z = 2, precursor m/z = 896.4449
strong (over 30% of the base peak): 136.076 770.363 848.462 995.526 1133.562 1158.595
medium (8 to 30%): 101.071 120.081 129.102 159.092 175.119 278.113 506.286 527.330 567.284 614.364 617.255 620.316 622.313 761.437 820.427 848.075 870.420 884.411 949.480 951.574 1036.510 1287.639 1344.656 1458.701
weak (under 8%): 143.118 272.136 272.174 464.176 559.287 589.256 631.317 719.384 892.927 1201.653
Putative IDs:
- GLYNGEYFSFSPAALR: strong
Formula: C84H118N20O24 | Monoisotopic mass: 1790.8628 Da | Precursor mass error: +7.0 ppm | Matched intensity: 48% | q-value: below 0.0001 | From protein: Phospholipid/glycerol acyltransferase (Amuc_0593, B2UPF3) | Species: Akkermansia muciniphila | Stretches of unproven order: G1-Y3, P12-L15
Assigned peaks:
848.462 y(8)
1158.595 y(10)
995.526 y(9)
136.076 imm Y
1344.656 y(12)
527.330 y(5)
614.364 y(6)
761.437 y(7)
175.119 y(1)
1458.701 y(13)
1287.639 y(11)
120.081 imm F
278.113 int. YN
617.255 b(6)-NH3
143.118 a(2)
464.176 int. YNGE

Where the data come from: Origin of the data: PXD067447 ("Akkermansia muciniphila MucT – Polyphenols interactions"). Organism(s): Akkermansia muciniphila ATCC BAA-835. Conditions of this sample: strain: MucT (ATCC BAA-835); material: cells; medium: basal medium; treatment: vehicle control; time: 21 h. Proteins were subjected to digestion with trypsin. Peptides were fragmented with HCD and the spectra were recorded on Orbitrap Exploris 480.